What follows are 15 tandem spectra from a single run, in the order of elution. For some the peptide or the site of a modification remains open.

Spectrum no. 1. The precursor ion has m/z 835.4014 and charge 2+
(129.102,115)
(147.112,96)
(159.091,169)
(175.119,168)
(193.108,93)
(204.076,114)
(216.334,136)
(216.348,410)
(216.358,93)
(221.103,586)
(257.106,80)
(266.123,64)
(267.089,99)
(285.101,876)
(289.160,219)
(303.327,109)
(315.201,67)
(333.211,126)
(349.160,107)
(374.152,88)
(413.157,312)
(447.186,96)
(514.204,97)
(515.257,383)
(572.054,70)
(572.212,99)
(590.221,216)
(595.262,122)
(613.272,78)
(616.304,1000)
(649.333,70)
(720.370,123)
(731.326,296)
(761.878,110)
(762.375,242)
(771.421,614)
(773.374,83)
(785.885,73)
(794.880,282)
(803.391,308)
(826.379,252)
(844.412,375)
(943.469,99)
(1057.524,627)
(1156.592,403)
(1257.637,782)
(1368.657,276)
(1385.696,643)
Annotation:
- y5, 616.304
- b2, 285.101
- b2-CH4SO, 221.103
- y4, 515.257
- y7, 844.412
- y6, 731.326
- y2, 289.160
- y1, 175.119
- b5, 595.262
- HNP internal, 349.160
- y8, 943.469
- b2-H2O, 267.089
- a2, 257.106
Top candidate: M(ox)HNPVEVIDTPENR via the M+3 peak
Reliability: confident, 98%
PTMs: oxidation on M1; Matched intensity: 37%

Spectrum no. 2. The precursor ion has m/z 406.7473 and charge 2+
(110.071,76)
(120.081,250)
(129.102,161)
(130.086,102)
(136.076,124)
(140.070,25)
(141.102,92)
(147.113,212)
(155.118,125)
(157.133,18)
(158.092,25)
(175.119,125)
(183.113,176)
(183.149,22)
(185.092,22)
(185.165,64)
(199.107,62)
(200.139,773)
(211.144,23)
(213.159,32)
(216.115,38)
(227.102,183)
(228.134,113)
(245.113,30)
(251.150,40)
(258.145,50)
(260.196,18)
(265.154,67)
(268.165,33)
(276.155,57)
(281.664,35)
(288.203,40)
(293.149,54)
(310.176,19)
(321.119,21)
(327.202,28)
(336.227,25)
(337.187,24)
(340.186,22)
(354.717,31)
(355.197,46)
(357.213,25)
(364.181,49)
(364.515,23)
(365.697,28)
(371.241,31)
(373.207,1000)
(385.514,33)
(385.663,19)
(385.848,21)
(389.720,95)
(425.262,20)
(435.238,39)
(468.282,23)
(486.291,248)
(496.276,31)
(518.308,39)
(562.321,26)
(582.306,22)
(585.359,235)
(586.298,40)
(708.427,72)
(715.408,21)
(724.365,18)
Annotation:
- y3, 373.207
- a2, 200.139
- y4, 486.291
- y5, 585.359
- y1, 147.113
- PE internal, 227.102
- y1-H2O, 129.102
- b2, 228.134
- y1-NH3, 130.086
- IV-CO internal, 185.165
- PE-CO internal, 199.107
- y2, 276.155
- y2-H2O, 258.145
- y3-H2O, 355.197
- IV internal, 213.159
- b3, 327.202
- LP internal, 211.144
- y4-H2O, 468.282
- LP-CO internal, 183.149
- LPE internal, 340.186
- b3-NH3, 310.176
Top candidate: NIVLPEK
Reliability: leaning, 80%

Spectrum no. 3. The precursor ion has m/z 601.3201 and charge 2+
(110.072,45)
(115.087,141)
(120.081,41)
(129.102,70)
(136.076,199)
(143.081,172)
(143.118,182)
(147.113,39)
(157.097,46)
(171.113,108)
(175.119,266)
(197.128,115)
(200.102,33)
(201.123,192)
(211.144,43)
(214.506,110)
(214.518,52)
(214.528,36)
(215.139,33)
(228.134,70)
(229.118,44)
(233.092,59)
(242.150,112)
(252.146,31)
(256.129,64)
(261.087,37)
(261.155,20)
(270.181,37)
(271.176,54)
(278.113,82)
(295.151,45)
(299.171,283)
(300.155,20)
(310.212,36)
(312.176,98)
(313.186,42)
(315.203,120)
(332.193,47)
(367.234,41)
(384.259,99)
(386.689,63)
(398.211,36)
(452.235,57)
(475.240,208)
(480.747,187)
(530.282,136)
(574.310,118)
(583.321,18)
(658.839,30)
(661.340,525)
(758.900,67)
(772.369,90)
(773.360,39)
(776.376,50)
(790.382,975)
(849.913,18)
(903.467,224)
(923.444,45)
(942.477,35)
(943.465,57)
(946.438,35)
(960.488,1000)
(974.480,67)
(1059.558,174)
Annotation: none made
Top candidate: no confident match

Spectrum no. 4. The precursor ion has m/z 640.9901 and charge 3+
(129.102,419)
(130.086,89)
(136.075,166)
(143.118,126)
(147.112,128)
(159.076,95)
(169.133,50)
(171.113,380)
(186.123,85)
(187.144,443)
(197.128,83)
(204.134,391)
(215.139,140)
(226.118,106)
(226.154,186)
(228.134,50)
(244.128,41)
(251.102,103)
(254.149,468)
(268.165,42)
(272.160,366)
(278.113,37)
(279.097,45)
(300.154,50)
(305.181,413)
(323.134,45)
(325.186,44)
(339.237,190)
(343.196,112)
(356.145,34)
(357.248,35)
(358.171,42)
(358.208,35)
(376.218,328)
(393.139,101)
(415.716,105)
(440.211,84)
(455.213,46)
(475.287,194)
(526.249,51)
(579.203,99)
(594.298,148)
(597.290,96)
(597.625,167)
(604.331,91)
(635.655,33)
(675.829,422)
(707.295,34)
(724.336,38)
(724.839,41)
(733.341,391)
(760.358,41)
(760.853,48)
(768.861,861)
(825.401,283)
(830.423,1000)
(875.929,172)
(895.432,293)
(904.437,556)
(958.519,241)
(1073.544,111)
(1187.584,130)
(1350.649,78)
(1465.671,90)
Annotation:
- y14 2+, 768.861
- y17 2+, 904.437
- b3-H2O, 254.149
- TL-CO internal, 187.144
- y12 2+, 675.829
- y1-H2O, 129.102
- y3, 305.181
- y2, 204.134
- y13 2+, 733.341
- b2, 171.113
- b3, 272.160
- y4, 376.218
- y17-H2O 2+, 895.432
- y15 2+, 825.401
- KP internal, 226.154
- y16 2+, 875.929
- imm. Y, 136.075
- y11 2+, 594.298
- TL internal, 215.139
- y11, 1187.584
- y1, 147.112
- a2, 143.118
- GTLA internal, 343.196
- y10, 1073.544
- AAT-H2O internal, 226.118
- DY-CO internal, 251.102
- DYN internal, 393.139
- GT internal, 159.076
- y13, 1465.671
- y1-NH3, 130.086
- y2-H2O, 186.123
- TL-H2O internal, 197.128
- y12, 1350.649
- LAD internal, 300.154
- DY internal, 279.097
- y13-H2O 2+ iso1, 724.839
- AAT internal, 244.128
- y13-H2O 2+, 724.336
- YN internal, 278.113
- y4-H2O, 358.208
Top candidate: IGTLADYNEKPE(me)D(me)AATGK
Reliability: doubtful, 25%
Close rivals: IGTLADYNE(me)KPED(me)AATGK, doubtful, 25%; IGTLADYNEK(me)PED(me)AATGK, doubtful, 10%; IGTLADYNE(me)KPE(me)DAATGK, doubtful, 10%
These differ only in where the modification sits.

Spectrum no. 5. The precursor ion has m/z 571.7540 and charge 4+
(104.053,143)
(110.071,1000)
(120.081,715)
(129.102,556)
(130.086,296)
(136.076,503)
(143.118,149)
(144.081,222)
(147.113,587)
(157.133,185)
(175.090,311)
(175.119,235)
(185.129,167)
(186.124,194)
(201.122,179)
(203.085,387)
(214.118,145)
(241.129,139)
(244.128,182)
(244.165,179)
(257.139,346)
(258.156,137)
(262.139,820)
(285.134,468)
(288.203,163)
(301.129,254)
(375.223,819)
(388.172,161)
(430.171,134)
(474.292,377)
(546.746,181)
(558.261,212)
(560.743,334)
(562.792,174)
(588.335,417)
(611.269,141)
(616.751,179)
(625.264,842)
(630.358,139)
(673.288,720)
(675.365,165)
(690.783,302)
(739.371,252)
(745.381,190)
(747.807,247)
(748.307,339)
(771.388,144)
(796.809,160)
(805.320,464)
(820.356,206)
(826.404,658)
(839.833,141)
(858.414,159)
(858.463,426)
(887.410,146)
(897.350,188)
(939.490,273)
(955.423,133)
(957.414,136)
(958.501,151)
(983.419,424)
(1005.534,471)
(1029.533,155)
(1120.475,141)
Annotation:
- y2, 262.139
- y3, 375.223
- b6, 673.288
- imm. F, 120.081
- y1, 147.113
- y1-H2O, 129.102
- imm. Y, 136.076
- b8, 983.419
- y4, 474.292
- y1-NH3, 130.086
- b5, 558.261
- b7, 820.356
- y2-H2O, 244.128
- y8-H2O, 858.414
- imm. M, 104.053
- b2-NH3, 241.129
- b2, 258.156
- a8, 955.423
Top candidate: TREGNDFYYEMEESGVLDK via the M+2 peak
Reliability: confident, 99%
PTMs: none; Matched intensity: 36%

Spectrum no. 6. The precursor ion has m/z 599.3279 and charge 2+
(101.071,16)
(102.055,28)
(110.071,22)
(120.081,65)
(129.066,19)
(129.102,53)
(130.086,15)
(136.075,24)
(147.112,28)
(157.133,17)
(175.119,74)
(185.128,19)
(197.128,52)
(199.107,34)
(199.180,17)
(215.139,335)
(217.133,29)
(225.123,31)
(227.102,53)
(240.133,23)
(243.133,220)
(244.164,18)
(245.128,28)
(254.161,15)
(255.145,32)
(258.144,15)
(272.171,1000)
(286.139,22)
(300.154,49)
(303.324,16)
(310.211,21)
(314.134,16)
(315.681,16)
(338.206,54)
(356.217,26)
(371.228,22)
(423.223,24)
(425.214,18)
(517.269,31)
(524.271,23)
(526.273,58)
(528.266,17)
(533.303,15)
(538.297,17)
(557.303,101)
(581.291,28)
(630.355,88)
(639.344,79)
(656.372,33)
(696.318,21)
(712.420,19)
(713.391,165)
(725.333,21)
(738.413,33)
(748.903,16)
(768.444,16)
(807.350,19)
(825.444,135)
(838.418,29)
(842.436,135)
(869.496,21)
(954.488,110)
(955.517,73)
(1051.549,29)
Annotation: none made
Top candidate: unassigned

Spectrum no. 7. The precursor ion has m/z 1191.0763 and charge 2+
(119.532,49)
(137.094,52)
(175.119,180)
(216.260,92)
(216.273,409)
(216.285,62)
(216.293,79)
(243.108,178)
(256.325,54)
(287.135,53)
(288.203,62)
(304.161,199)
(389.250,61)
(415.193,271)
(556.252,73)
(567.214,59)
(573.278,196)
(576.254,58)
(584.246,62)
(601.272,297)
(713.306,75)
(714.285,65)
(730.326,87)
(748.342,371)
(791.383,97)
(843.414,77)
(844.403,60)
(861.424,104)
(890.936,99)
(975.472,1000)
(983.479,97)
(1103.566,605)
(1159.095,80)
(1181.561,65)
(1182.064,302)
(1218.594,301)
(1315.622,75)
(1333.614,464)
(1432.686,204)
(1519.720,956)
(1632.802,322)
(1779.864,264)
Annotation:
- y9, 975.472
- y14, 1519.720
- y10, 1103.566
- y12, 1333.614
- b6, 748.342
- y15, 1632.802
- precursor-NH3 2+, 1182.064
- y11, 1218.594
- b5, 601.272
- b4, 415.193
- y16, 1779.864
- y13, 1432.686
- a5, 573.278
- y1, 175.119
- NQ internal, 243.108
- b7, 861.424
- y7, 791.383
- y17 2+, 983.479
- b6-H2O, 730.326
- b7-H2O, 843.414
- y12-H2O, 1315.622
- precursor-H2O 2+, 1181.561
- b5-NH3, 584.246
- y2, 288.203
- y3, 389.250
- b7-NH3, 844.403
- NQWF internal, 576.254
- b3, 287.135
Top candidate: ATNQWFISVDDKPSGSEETLR via the M+1 peak
Reliability: confident, 99%
PTMs: none; Matched intensity: 83%

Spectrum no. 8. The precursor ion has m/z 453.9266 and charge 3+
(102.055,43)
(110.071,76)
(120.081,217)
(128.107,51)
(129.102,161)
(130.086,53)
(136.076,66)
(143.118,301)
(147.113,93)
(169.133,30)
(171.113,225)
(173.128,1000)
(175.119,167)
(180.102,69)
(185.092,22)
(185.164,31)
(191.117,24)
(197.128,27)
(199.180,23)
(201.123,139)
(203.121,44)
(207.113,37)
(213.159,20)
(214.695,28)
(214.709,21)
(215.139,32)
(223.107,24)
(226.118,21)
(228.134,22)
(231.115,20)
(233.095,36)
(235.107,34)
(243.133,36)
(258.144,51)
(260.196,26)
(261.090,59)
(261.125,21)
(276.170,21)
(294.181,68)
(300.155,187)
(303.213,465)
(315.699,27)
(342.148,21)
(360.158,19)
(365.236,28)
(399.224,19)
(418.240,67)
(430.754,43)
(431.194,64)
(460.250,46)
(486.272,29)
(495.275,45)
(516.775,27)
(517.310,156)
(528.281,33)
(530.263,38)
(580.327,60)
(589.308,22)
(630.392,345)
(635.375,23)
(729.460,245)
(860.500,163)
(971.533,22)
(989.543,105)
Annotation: none made
Top candidate: unidentified

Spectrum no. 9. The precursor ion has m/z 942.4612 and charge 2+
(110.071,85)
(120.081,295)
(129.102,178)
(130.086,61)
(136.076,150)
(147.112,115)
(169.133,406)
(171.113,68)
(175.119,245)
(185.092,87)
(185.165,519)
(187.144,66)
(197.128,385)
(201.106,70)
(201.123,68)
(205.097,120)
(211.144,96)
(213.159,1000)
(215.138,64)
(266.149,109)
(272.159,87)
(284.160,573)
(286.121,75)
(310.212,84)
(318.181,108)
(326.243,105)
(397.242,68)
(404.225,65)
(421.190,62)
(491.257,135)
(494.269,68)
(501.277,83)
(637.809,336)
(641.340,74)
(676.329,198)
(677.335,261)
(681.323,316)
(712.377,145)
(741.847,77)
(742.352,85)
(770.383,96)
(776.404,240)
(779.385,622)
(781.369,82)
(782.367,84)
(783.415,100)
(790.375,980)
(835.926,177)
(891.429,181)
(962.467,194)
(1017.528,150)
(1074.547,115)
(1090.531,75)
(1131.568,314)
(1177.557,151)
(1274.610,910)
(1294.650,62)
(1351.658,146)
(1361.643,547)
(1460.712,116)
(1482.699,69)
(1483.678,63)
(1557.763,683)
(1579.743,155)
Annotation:
- y15 2+, 790.375
- y11, 1131.568
- imm. F, 120.081
- y1, 175.119
- y13 2+, 676.329
- y15, 1579.743
- y9, 1017.528
- imm. Y, 136.076
- y13, 1351.658
- y6, 712.377
- b2, 205.097
- y10, 1074.547
- y7, 783.415
- imm. H, 110.071
- y14 2+ iso1, 742.352
- y15-H2O 2+, 781.369
- y14 2+, 741.847
- PMG internal, 286.121
- y5, 641.340
- y14, 1482.699
- y4, 494.269
Top candidate: FGVPMGYGGPHAAFFATR via the M+1 peak
Reliability: confident, 99%
PTMs: none; Matched intensity: 28%

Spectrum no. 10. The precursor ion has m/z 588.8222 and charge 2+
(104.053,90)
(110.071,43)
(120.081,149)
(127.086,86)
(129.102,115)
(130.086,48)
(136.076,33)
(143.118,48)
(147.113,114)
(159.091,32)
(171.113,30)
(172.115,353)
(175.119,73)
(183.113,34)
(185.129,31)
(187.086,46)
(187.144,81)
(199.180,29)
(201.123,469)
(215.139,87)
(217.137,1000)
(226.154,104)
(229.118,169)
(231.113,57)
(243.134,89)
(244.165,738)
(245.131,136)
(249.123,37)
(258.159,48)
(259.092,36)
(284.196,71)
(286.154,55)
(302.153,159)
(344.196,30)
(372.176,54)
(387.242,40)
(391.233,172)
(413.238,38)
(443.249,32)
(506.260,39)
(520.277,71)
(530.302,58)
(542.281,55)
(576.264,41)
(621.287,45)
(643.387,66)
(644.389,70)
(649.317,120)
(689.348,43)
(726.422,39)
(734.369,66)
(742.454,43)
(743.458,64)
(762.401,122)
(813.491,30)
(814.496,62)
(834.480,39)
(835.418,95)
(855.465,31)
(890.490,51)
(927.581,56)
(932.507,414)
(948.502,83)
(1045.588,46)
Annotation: none made
Top candidate: none found

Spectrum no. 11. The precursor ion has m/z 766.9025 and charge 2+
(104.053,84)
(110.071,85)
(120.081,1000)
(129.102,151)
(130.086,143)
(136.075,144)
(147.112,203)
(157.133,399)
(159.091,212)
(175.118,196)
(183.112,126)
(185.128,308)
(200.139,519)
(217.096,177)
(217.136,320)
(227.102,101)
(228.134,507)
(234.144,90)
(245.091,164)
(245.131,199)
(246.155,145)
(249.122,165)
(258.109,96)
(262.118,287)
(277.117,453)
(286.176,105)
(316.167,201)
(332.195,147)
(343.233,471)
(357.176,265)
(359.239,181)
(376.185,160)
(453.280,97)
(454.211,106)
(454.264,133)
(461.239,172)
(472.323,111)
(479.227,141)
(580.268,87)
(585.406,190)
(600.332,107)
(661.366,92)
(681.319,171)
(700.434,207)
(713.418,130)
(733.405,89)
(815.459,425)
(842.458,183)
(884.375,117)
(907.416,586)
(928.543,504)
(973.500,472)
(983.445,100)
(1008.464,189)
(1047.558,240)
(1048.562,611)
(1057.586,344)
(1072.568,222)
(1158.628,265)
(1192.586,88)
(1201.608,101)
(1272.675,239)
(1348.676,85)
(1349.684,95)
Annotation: none made
Top candidate: unassigned

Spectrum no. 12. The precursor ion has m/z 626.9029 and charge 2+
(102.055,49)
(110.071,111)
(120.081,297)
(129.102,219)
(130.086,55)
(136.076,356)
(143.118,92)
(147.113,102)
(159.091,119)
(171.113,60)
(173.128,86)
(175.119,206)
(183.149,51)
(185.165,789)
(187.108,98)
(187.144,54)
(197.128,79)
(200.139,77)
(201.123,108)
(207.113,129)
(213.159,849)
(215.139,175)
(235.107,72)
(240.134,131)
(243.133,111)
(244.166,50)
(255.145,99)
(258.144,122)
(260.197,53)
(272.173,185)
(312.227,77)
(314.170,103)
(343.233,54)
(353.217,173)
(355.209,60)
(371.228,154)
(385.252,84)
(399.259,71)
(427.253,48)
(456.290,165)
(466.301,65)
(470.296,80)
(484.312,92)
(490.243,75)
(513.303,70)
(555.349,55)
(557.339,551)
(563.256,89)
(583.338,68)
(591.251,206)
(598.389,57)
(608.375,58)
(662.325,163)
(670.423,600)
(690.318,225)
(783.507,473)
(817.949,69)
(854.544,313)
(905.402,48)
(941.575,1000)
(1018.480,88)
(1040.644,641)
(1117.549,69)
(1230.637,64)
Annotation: none made
Top candidate: unidentified

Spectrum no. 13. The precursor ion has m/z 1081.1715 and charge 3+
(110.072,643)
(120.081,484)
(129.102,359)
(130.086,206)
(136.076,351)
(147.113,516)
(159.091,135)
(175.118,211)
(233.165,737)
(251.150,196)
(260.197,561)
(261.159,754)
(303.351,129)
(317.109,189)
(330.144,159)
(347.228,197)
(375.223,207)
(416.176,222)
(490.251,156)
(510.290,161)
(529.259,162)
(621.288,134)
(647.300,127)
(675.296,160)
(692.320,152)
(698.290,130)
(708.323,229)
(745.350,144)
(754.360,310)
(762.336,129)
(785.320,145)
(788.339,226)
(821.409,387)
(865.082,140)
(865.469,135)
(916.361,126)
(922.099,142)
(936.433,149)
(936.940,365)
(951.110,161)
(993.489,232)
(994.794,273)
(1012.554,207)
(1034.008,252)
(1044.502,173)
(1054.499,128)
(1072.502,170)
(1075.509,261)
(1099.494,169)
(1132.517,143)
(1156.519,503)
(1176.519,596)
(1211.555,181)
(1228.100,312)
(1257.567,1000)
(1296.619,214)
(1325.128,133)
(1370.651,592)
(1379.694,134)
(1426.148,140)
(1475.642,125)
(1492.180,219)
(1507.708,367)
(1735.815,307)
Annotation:
- y2, 260.197
- y1, 147.113
- imm. F, 120.081
- y1-H2O, 129.102
- imm. Y, 136.076
- b4, 416.176
- y8, 1012.554
- y1-NH3, 130.086
- y3, 347.228
- b3, 317.109
- b5, 529.259
- y4, 510.290
- b6-NH3, 675.296
- b6, 692.320
- y19 2+, 1132.517
- y7, 865.469
Top candidate: SDNVLYPSTPM(ox)DALYDDSDIFNLQYSLK via the M+1 peak
Reliability: tentative, 45%
Close rivals: SDNVLYPSTPM(ox)DAIYDDSDIFNLQYSLK via the M+1 peak, tentative, 45%
These differ only by I and L, which have the same mass.

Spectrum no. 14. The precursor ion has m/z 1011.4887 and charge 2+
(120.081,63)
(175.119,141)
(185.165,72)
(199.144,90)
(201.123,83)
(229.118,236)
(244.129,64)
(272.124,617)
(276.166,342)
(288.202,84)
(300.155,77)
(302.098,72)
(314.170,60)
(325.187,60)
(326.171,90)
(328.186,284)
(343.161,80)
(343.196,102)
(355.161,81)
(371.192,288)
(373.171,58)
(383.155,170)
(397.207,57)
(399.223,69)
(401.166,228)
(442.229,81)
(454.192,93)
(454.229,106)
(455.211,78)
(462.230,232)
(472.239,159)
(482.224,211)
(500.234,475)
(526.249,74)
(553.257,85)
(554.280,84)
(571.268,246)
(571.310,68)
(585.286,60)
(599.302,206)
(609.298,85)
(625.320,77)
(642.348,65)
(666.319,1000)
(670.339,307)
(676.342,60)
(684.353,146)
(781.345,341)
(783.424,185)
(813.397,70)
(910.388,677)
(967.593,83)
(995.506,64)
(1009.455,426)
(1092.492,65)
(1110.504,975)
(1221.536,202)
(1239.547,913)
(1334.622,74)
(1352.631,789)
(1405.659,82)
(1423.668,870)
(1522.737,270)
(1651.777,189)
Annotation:
- y6, 666.319
- y10, 1110.504
- y8, 910.388
- y9, 1009.455
- y2, 276.166
- y7, 781.345
- DLV internal, 328.186
- y4, 462.230
- VEDG internal, 401.166
- b7, 684.353
- y1, 175.119
- y5, 609.298
- EVA internal, 300.155
- EDG internal, 302.098
- VEVA internal, 399.223
- y10-H2O, 1092.492
- b10-H2O, 995.506
- imm. F, 120.081
Top candidate: GDLVEVALDTVEDGFGETR
Reliability: fairly confident, 95%
PTMs: none; Matched intensity: 38%

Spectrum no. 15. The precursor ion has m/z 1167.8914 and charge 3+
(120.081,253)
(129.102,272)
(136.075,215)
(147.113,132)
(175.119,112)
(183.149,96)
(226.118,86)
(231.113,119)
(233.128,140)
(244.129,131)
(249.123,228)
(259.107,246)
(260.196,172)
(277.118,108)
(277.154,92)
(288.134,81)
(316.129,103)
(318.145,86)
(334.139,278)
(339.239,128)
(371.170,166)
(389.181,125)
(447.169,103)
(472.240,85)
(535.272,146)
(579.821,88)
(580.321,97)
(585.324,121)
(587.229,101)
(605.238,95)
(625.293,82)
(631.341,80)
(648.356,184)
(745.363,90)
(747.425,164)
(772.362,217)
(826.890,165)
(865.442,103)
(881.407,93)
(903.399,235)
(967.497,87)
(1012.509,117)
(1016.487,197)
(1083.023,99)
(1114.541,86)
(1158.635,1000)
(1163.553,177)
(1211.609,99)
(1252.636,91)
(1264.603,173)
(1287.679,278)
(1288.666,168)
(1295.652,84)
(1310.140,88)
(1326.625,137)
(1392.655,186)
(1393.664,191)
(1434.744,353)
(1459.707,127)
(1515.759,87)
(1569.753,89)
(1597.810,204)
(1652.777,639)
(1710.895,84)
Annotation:
- y14, 1652.777
- b3, 334.139
- imm. F, 120.081
- b2-H2O, 259.107
- y7, 903.399
- a2, 249.123
- y6, 772.362
- imm. Y, 136.075
- y8, 1016.487
- y12 iso1, 1393.664
- y12, 1392.655
- y9, 1163.553
- y10, 1264.603
- y14 2+, 826.890
- PYGA internal, 389.181
- y1, 175.119
- b2, 277.118
- b3-H2O, 316.129
- b4-H2O, 447.169
- b6-H2O, 605.238
- y23 2+, 1252.636
- PYG internal, 318.145
- y5, 625.293
Top candidate: EFGMSALM(ox)NGVALHGGFIPYGATFLMFSEYAR via the M+1 peak
Reliability: tentative, 50%
Close rivals: EFGMSALM(ox)N(deam)GVALHGGFIPYGATFLMFSEYAR, tentative, 40%
Either deamidation, or the instrument picked a heavier isotope.

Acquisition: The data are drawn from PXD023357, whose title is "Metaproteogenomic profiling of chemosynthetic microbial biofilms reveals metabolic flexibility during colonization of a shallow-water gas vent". Metaproteogenomic study of filamentous chemosynthetic microbial biofilms at a shallow-water CO2/H2S gas vent, comparing a young biofilm (grown 4 days on glass slides) with an established filament community on rocks. One sample of each stage was analysed by label-free metaproteomics, with metagenomes used for protein identification. Sample details: organism: microbial mat metagenome (Epsilon- and Gammaproteobacteria); material: filamentous microbial biofilm; setting: shallow-water marine gas vent, about 3 m depth; extract: total protein, Laemmli buffer and urea, in-gel trypsin digest; method: label-free nanoLC-MS/MS, C18, Q Exactive HF, data-dependent acquisition. Cleavage enzyme: trypsin.